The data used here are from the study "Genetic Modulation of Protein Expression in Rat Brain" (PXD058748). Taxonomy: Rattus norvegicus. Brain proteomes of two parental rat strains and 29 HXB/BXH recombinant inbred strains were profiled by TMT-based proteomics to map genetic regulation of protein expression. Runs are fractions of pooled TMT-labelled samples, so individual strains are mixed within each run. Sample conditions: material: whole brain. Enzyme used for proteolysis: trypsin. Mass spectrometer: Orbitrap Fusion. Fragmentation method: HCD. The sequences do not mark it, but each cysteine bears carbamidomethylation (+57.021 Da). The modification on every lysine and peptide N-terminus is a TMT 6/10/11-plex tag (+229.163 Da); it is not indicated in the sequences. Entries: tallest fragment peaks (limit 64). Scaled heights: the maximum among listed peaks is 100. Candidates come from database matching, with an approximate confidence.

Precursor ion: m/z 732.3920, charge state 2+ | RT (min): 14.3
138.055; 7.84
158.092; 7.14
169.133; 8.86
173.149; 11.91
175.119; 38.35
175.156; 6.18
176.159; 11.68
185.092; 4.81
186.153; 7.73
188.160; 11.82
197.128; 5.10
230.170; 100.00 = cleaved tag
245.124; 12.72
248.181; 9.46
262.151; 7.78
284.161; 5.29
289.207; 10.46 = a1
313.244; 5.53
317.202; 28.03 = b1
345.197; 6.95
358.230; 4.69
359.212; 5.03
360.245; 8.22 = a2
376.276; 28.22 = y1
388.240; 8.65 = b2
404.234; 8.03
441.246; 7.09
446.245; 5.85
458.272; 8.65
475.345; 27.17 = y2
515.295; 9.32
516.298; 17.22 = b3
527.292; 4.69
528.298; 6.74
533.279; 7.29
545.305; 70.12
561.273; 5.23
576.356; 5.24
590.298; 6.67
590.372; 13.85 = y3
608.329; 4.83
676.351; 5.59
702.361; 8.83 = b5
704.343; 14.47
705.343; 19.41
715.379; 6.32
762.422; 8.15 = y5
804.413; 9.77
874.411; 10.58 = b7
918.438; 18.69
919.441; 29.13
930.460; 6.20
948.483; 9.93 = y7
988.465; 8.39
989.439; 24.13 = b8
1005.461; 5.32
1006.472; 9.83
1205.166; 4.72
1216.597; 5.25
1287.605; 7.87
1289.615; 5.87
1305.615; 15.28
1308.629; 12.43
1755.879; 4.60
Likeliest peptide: SAQGEGDDVK [99%]
Modifications: only the fixed ones | Mass error: +1.7 ppm | Intensity explained: 37% | Cleavages seen: 7 of 9 | From protein: Cell adhesion molecule DSCAML1 (Dscaml1, D3ZPL7) | Species: Rattus norvegicus | Observed mass: 1462.769 Da | Stretches of unproven order: G4-E5, G6-D7